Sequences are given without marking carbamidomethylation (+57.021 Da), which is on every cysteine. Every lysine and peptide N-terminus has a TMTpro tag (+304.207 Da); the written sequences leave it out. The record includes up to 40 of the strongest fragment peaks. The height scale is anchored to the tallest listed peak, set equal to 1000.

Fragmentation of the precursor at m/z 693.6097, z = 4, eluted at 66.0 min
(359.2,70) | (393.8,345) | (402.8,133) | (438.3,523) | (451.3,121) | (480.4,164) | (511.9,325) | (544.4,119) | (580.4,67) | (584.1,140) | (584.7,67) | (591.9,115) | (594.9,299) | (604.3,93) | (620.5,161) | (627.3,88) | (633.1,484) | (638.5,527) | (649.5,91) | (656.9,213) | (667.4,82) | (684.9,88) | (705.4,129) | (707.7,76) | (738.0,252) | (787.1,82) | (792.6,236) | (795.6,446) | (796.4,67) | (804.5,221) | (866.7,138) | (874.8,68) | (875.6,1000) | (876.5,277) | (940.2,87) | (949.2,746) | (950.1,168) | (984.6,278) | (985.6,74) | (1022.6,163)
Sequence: DLATVAFCDAQSTQEIHEK [0.99]
Modified residues: only the fixed ones; Formula: C107[13C]14H193N27[15N]4O40S; Calculated monoisotopic mass: 2770.4093 Da; Precursor mass error: +0.1 ppm; Share of listed intensity explained: 79%; Bond coverage: 15 of 18; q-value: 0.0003; Observed mass: 2770.410 Da; Order not fixed by the main ion series: D1-A3, E15-I16
Annotated peaks:
359.2 y3²⁺
402.8 b5²⁺
438.3 b6²⁺
451.3 y1
480.4 y5²⁺
511.9 b7²⁺
544.4 y6²⁺
580.4 y2
584.1 y12³⁺
594.9 y7²⁺
604.3 b3
633.1 y13³⁺
638.5 y8²⁺
649.5 b9²⁺
656.9 y14³⁺
684.9 b10²⁺
705.4 b4
738.0 y10²⁺
792.6 b12²⁺
795.6 y11²⁺
804.5 b5
875.6 y12²⁺ or b6
949.2 y13²⁺
984.6 y14²⁺
1022.6 b7

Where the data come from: The biological material was derived from Homo sapiens. Sample details: material: retina (macular punch inferior to fovea); mixed in multiplex: post-mortem interval 12 h and 18 h, 7 donors; fraction: high pH fraction 23% acetonitrile. The peptides come from proteins digested with trypsin. The measurements used Orbitrap Eclipse as the mass spectrometer and CID for fragmentation. Expect fragment mass errors of up to 0.5 m/z.